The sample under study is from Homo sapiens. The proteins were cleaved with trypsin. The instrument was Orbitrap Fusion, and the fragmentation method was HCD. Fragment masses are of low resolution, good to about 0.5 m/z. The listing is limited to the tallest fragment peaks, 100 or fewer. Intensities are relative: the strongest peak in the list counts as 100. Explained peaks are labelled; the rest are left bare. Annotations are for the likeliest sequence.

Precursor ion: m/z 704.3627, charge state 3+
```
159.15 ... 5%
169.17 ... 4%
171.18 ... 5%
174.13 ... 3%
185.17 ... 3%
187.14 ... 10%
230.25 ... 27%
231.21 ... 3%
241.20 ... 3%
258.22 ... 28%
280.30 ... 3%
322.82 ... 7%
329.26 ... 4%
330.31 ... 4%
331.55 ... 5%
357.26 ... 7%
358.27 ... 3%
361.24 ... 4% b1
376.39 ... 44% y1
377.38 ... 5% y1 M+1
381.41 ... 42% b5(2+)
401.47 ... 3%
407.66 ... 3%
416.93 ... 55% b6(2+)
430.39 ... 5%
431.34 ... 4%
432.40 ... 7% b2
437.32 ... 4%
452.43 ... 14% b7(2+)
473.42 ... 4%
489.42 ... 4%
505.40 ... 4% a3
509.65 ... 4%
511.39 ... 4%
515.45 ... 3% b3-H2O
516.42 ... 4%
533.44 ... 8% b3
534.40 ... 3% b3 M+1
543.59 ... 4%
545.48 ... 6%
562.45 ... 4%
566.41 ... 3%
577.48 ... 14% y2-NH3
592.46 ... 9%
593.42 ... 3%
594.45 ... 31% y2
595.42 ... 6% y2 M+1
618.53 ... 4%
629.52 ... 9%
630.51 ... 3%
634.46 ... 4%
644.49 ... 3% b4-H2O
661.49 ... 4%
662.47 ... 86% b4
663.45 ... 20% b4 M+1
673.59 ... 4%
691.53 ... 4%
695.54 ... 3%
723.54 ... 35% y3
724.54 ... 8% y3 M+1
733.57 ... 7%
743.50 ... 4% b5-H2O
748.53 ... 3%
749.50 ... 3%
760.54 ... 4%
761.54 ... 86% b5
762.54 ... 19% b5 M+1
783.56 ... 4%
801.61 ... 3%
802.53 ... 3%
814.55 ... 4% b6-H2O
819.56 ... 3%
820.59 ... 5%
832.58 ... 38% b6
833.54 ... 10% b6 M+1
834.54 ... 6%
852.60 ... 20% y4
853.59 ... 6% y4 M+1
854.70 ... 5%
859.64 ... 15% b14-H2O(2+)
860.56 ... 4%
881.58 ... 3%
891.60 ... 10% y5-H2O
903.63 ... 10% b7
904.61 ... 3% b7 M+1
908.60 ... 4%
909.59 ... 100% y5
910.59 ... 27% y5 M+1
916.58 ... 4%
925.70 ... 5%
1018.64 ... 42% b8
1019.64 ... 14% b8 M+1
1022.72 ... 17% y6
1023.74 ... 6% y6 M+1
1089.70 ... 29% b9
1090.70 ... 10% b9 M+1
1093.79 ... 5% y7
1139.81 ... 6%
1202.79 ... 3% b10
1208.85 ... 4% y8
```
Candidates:
1. [TMT6plex]-MATEVAADALGEEW[Dioxidation]K[TMT6plex], fairly confident
PTMs: a TMT 6/10/11-plex tag on the N-terminus, dioxidation on W14 and a TMT 6/10/11-plex tag on K15
Monoisotopic mass: 2110.0658 Da
Precursor mass error: +0.2 ppm
Share of listed intensity explained: 75%
Bonds covered: 14 of 14
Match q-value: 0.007
Protein match: Small ribosomal subunit protein eS6 (RPS6, P62753)
Protein positions: 32-46
Organism: Homo sapiens
Neutral mass: 2110.066 Da
Order not fixed by the main ion series: none